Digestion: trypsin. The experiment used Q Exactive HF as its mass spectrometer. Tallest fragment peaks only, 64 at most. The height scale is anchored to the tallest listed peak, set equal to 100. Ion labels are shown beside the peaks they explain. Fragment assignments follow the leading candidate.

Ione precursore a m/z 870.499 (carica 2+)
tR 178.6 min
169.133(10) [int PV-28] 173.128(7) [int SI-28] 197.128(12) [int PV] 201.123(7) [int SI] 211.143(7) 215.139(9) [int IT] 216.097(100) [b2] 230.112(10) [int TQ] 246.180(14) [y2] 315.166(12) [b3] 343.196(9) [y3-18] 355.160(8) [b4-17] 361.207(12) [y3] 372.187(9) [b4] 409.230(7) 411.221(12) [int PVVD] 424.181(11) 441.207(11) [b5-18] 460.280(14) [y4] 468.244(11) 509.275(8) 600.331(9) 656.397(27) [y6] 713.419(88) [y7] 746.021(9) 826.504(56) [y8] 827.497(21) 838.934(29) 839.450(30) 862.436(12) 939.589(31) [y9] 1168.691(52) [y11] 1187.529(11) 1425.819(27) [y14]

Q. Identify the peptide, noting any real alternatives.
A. TNVGSITQIIGPVVDVK (prob. 99%)

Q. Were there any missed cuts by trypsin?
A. Zero.

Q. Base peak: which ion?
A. The identity of the m/z 216.097 peak is b2: the first 2 residues (TN), charge 1+.

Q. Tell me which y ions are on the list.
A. y2, y3, y4, y6, y7, y8, y9, y11 and y14.

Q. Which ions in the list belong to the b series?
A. b2, b3 and b4.